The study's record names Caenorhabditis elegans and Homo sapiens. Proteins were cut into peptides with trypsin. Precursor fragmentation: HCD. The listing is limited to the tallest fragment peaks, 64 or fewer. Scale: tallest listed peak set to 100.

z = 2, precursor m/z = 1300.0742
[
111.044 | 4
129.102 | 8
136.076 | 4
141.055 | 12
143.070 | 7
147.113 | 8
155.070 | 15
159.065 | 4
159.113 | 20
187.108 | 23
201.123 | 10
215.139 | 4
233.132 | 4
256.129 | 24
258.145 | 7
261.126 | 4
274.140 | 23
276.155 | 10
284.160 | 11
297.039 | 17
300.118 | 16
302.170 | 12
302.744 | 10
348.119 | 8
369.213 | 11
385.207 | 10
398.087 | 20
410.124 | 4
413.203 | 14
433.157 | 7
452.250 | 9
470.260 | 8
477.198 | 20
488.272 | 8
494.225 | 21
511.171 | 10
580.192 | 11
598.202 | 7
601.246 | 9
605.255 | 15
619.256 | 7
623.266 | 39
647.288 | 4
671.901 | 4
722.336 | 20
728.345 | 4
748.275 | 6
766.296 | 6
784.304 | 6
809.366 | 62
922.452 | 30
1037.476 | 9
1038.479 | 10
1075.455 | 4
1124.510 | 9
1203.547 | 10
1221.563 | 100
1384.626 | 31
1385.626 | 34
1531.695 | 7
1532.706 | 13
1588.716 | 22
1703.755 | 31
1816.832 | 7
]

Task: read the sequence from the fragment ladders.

For precursor m/z 1300.0742 and charge 2+: neutral mass 2598.134 Da.

y series from the C-terminal end, starting value H2O + H+ (19.018):
y1 147.113: +128.095 = K
y2 276.155: +129.042 = E
y(n) 494.225: +218.070 = a gap (could be A + M(+15.99), or M + S, in either order)
y(n) 623.266: +129.041 = E
y(n) 722.336: +99.070 = V
y(n) 809.366: +87.030 = S
y(n) 922.452: +113.086 = L/I
y(n) 1037.476: +115.024 = D
y(n) 1124.510: +87.034 = S
y(n) 1221.563: +97.053 = P
y(n) 1384.626: +163.063 = Y
y(n) 1531.695: +147.069 = F
y(n) 1588.716: +57.021 = G
Difference between MH+ and the last y ion: 1010.43 = residues not identified by this step

Beginning at a proton (1.007), read the b ions from the N-terminus:
b2 187.108: +186.101 = a gap (could be S + V, in either order)
b3 274.140: +87.032 = S
b5 488.272: +214.132 = a gap (could be L/I + T, in either order)
b7 784.304: +296.032 = a gap (could be C(+45.99) + M(+15.99), in either order)

b 784.304 plus y 1588.716 differs from the neutral mass plus two protons by 227.13 = a gap (could be A + R, or L/I + N, or Q + V, in either order)

Sequence with mass gaps: [gap 186.101]S[gap 214.132][gap 296.032][gap 227.13]GFYPSDLSVE[gap 218.070]EK. Each L may be isoleucine.

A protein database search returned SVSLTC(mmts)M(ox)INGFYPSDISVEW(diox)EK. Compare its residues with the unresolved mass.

The gap of 186.101 is SV, calculated 186.100.
The gap of 214.132 is LT, calculated 214.132.
The gap of 296.032 is C(mmts)M(ox), calculated 296.032.
The gap of 227.13 is IN, calculated 227.127.
The gap of 218.070 is W(diox), calculated 218.069.
Peptide mass: 2598.133 Da (calculated).

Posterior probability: 0.90
Fragment annotation: 1221.563 is y10, 809.366 is y6, 623.266 is y4, 1385.626 is y11 isotope, 1384.626 is y11, 922.452 is y7, 256.129 is b3-H2O, 274.140 is b3, 187.108 is b2, 1588.716 is y13, 494.225 is y3, 398.087 is internal-TC(mmts)M(ox), 159.113 is a2, 722.336 is y5, 477.198 is y3-NH3, 297.039 is internal-C(mmts)M(ox), 300.118 is internal-PSD, 605.255 is y4-H2O, 413.203 is internal-PSDI, 302.170 is internal-SLT, 284.160 is internal-SLT-H2O, 369.213 is b4-H2O, 276.155 is y2, 1038.479 is y8 isotope, 1203.547 is y10-H2O, 201.123 is internal-SL, 511.171 is internal-LTC(mmts)M(ox), 1037.476 is y8, 1124.510 is y9, 470.260 is b5-H2O, 488.272 is b5, 147.113 is y1, 129.102 is y1-H2O, 348.119 is internal-EW(diox), 619.256 is b6-H2O, 258.145 is y2-H2O, 1531.695 is y12, 784.304 is b7, 766.296 is b7-H2O, 233.132 is internal-M(ox)I-CO, 261.126 is internal-M(ox)I, 215.139 is internal-LT, 136.076 is imm. Y, 410.124 is internal-C(mmts)M(ox)I